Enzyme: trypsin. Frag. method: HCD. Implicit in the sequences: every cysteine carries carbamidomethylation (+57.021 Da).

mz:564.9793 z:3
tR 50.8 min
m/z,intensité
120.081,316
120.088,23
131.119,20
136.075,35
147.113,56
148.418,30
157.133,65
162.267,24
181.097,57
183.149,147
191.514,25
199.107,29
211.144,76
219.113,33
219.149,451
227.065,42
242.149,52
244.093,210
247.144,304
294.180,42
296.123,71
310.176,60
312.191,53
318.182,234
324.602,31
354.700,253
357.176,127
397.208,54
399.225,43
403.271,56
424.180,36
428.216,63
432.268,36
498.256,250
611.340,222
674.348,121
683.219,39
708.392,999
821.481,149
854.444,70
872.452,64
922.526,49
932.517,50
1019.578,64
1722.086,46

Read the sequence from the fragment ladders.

The precursor's neutral mass is 1691.916 Da, given m/z 564.9793 and charge 3+.

y-ion ladder, read starting at the C-terminus, from H2O plus a proton (19.018):
y1 147.113: +128.095 = K
y2 310.176: +163.063 = Y
y3 397.208: +87.032 = S
y4 498.256: +101.048 = T
y5 611.340: +113.084 = L/I
y6 708.392: +97.052 = P
y7 821.481: +113.089 = L/I
y8 922.526: +101.045 = T
y9 1019.578: +97.052 = P
Delta (MH+ - last y): 673.35 = a gap (residues unknown)

b ladder (N-terminus first), start = proton (1.007):
b2 247.144: +246.137 = perhaps F + V (order unknown)
b3 318.182: +71.038 = A
b ion 674.348: +356.166 = a gap (residues unknown)
b ion 872.452: +198.104 = perhaps P + T (order unknown)

Reading, N- to C-terminus: [gap 246.137]A[gap 356.166]PTLPLTSYK (unresolved stretches are given as masses). L = Leu or Ile.

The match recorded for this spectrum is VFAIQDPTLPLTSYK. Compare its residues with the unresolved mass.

246.137: VF, 246.137 by calculation
356.166: IQD, 356.170 by calculation
Its calculated mass is 1691.913 Da, and the precursor gives 1691.916.

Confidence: 99%
Assigned peaks: 147.113 y(1) +K; 310.176 y(2) +Y; 397.208 y(3) +S; 199.107 y(3)^2; 498.256 y(4) +T; 611.340 y(5) +L; 708.392 y(6) +P; 354.700 y(6)^2; 821.481 y(7) +L; 922.526 y(8) +T; 1019.578 y(9) +P; 247.144 b(2) +VF; 318.182 b(3) +A; 674.348 b(6) +IQD; 872.452 b(8) +PT; 854.444 b(8)-H2O; 219.149 a(2); 183.149 int. LP-CO; 211.144 int. LP; 219.113 int. FA; 242.149 int. IQ; 244.093 int. QD; 294.180 int. PTL-H2O; 312.191 int. PTL; 357.176 int. IQD; 399.225 int. PLTS; 428.216 int. AIQD; 120.081 imm F; 136.075 imm Y